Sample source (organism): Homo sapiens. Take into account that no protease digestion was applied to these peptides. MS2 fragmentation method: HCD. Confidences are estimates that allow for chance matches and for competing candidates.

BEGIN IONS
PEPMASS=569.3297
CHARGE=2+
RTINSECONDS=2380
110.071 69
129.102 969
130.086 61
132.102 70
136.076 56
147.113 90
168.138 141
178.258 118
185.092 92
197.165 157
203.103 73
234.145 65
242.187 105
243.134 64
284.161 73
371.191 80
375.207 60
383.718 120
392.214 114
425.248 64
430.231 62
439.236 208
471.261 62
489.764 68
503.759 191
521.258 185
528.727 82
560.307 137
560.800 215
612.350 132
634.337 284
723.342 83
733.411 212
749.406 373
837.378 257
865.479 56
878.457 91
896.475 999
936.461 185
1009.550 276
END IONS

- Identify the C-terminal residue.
  K, lysine.

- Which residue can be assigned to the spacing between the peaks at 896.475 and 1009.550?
  A gap of 113.075 fits leucine or isoleucine (L/I), residue mass 113.084.

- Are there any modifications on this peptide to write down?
  No modifications to list.

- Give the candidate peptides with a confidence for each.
  KIYVIEGTSK
Posterior probability: 0.99

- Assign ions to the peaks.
  129.102 -> y1-H2O, 130.086 -> y1-NH3, 136.076 -> immonium Y, 147.113 -> y1, 234.145 -> y2, 242.187 -> b2, 392.214 -> y4, 521.258 -> y5, 634.337 -> y6, 733.411 -> y7, 878.457 -> y8-H2O, 896.475 -> y8, 1009.550 -> y9

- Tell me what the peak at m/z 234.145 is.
  The peak at m/z 234.145 belongs to y2, i.e. the last 2 residues (SK), charge 1+.

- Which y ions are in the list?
  y1, y2, y4, y5, y6, y7, y8 and y9.

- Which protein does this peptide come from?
  Integrin alpha-L (ITGAL, P20701), residues 330 to 339.

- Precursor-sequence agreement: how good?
  Computed m/z 569.3293, giving +0.6 ppm error.